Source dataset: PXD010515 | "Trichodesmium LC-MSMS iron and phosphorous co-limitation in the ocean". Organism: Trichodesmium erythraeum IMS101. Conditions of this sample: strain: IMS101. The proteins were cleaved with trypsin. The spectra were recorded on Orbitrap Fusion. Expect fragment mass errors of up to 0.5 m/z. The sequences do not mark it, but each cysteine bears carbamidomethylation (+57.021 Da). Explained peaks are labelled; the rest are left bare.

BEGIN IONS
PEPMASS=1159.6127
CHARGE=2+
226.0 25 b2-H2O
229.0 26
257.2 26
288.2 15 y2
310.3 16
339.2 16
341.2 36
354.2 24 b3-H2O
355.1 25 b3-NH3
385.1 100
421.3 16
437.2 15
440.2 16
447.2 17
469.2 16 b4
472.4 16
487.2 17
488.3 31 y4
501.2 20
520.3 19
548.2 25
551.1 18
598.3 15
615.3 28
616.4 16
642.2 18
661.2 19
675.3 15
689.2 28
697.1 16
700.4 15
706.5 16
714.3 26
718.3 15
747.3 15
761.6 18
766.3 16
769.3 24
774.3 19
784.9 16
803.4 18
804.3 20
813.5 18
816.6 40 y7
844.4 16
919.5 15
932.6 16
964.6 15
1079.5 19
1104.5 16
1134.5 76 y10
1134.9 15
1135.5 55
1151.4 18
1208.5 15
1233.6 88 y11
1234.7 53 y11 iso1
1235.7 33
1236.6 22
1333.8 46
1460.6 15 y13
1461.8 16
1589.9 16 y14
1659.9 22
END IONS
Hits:
* ENQPLFEQVVGNFTNITVLR (prob. 90%)
Modified residues: none; Intensity explained: 27%; Bonds covered: 8 of 19; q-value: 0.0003; From protein: Amino acid adenylation domain (Tery_2968, Q110E8); Protein positions: 284-303; Precursor neutral mass: 2317.211 Da; Order not shown by the fragments: E1-P4, L5-F6, Q8-V9, G11-F13, T14-I16, T17-V18, L19-R20